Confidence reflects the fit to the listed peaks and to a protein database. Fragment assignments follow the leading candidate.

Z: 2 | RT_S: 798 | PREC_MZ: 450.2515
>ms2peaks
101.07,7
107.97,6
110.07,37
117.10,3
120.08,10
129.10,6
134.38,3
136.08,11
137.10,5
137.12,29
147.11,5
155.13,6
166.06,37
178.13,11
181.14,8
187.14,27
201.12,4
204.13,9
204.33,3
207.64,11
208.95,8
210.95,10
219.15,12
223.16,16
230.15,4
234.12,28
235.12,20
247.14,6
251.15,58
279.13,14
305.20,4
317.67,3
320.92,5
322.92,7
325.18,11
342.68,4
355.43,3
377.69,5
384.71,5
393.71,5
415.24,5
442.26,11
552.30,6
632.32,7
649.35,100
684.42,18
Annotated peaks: 181.14: y1 +R[Label:13C(6)], 415.24: y3 +FS, 552.30: y4 +H, 649.35: y5 +P, 325.18: y5(2+), 393.71: y6(2+) +H, 251.15: b2 +LH, 384.71: y6-18(2+), 223.16: a2, 235.12: int HP, 110.07: imm H, 120.08: imm F
Best hit: LHPHFSR[Label:13C(6)]
ID confidence: almost certain
Elemental formula: C35[13C]6H60N14O9
Monoisotopic mass: 898.4869 Da
Matched intensity: 46%
Backbone bonds with an ion: 5 of 6
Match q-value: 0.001
Neutral mass: 898.488 Da

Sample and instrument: This sample is of Homo sapiens origin. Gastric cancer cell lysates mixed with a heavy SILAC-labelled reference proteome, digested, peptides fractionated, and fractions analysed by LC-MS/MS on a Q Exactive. The sample: strain: SNU-16; material: cells; health: stomach cancer; fraction: fraction 6. The peptides result from digestion with trypsin. How were the spectra acquired? On Q Exactive, using HCD.